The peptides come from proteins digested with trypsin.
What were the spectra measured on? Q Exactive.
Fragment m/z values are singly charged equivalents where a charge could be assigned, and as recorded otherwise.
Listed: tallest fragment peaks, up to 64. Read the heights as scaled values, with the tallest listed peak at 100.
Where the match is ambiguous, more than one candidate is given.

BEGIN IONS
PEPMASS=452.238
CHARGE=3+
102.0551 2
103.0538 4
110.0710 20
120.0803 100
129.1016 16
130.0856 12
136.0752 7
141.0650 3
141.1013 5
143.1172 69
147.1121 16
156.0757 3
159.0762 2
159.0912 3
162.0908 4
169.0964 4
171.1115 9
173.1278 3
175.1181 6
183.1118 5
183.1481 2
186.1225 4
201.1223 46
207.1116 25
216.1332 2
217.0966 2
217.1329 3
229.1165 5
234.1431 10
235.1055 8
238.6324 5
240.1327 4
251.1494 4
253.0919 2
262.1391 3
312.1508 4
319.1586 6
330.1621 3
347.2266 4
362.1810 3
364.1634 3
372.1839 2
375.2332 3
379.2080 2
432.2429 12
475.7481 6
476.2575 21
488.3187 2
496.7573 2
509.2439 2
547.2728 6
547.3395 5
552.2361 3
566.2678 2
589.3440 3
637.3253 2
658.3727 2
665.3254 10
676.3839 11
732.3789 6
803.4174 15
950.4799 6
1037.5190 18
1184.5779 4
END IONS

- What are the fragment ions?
  120.0803 → Imm-F
143.1172 → a2
201.1223 → internal DI-CO
207.1116 → internal FS-CO
1037.5190 → y9
129.1016 → y1-H2O
147.1121 → y1
803.4174 → y7
130.0856 → y1-NH3
432.2429 → y4
171.1115 → b2
235.1055 → internal FS
475.7481 → y8++
319.1586 → y3
950.4799 → y8
547.2728 → y5
732.3789 → y6
229.1165 → internal DI
1184.5779 → y10
262.1391 → y2
372.1839 → internal AK[Carbamidomethyl]D
217.0966 → internal FS-H2O

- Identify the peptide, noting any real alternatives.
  {"GLFSFAK[Carbamidomethyl]DIGDK": "fairly high"}